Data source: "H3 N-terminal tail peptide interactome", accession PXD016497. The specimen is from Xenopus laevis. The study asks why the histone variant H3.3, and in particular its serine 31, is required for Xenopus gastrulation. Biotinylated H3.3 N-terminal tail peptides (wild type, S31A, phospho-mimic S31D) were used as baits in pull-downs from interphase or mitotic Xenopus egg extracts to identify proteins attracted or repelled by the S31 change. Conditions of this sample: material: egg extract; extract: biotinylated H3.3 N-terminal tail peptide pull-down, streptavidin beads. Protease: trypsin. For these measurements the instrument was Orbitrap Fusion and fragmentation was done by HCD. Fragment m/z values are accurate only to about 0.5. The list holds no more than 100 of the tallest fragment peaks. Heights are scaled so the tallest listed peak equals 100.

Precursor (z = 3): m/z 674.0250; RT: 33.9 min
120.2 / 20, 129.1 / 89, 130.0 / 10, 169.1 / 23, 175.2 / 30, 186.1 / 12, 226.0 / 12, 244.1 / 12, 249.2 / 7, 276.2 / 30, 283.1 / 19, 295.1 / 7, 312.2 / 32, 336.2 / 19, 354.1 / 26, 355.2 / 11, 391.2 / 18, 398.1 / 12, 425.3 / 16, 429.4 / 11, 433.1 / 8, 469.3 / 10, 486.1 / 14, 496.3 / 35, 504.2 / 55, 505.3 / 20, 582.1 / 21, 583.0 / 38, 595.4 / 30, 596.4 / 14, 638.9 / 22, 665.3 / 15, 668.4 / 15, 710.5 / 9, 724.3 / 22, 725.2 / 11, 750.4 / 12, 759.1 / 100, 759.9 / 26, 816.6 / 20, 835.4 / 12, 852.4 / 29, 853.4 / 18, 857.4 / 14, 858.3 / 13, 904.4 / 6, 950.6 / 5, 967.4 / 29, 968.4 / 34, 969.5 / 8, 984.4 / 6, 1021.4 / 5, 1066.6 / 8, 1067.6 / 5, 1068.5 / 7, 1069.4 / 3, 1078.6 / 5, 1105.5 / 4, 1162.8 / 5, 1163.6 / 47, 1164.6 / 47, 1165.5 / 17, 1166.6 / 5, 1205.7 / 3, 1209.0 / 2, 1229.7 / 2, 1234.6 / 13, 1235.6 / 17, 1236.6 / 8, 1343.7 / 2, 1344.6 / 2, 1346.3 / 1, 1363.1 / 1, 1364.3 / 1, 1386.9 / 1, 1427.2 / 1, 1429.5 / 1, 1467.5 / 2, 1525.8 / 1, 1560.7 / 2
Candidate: (ac)-AFKDPGKAPVDQEVAIHR
Probability: 0.99
Mods: acetylation on the N-terminus | Chemical formula: C90H142N26O27 | Error: -0.3 ppm | Bond coverage: 14 of 17 | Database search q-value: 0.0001 | Taxon: Xenopus laevis
Assigned peaks: imm(F) (120.2); y1 (175.2); y2-NH3 (295.1); y2 (312.2); y3 (425.3); b8²⁺ (429.4); b12³⁺ (433.1); y4 (496.3); b4 (504.2); b4 M+1 (505.3); y5 (595.4); y5 M+1 (596.4); y13²⁺ (710.5); y6 (724.3); y6 M+1 (725.2); y14²⁺ (759.1); y15²⁺ (816.6); y7-NH3 (835.4); y7 (852.4); y7 M+1 (853.4); b8 (857.4); y8-NH3 (950.6); y8 (967.4); y9 (1066.6); y9 M+1 (1067.6); y10 (1163.6); y11 (1234.6)